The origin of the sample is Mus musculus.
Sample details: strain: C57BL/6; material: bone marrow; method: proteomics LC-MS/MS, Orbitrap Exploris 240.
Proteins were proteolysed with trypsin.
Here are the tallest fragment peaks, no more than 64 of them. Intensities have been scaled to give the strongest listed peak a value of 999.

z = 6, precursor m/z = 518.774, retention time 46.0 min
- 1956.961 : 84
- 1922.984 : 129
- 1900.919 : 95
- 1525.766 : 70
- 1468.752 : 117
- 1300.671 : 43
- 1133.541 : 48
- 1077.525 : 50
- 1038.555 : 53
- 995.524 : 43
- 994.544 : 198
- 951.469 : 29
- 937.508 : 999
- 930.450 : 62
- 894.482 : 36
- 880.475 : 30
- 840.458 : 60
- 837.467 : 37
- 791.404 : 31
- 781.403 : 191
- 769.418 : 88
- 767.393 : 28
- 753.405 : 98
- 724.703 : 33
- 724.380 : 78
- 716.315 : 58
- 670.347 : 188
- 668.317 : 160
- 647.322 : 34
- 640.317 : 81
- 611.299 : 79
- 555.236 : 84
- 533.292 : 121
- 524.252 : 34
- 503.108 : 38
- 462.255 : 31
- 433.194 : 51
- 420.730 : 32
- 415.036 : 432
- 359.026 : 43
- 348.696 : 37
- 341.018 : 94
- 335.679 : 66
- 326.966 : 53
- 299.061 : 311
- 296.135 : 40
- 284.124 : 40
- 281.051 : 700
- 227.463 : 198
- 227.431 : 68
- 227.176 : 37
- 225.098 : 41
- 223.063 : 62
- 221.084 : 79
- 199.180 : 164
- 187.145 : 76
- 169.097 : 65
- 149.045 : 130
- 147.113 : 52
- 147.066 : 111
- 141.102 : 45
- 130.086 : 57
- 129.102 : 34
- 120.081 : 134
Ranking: {"[Carbamidomethyl]-LLSHC[Carbamidomethyl]LLVTLASHHPADFTPAVHASLDK": "very low, 35%", "LLSH[Carbamidomethyl]C[Carbamidomethyl]LLVTLASHHPADFTPAVHASLDK": "very low, 30%", "something else": "very low, 35%"}
The doubt is over which residue is modified.
Measured neutral mass: 3106.600 Da
Peak assignments (first sequence): immonium F 120.081, y1-H2O 129.102, y1-NH3 130.086, y1 147.113, PAD internal 284.124, ASH internal 296.135, y6(2+) 335.679, y8(2+) 420.730, ASHH internal 433.194, y4 462.255, y5 533.292, b5 668.317, y6 670.347, b19(3+) 724.380, a6 753.405, y7 769.418, b6 781.403, y8 840.458, b7 894.482, y9 937.508, y10 1038.555, y12 1300.671, y14 1468.752, y18 1900.919, b17 1922.984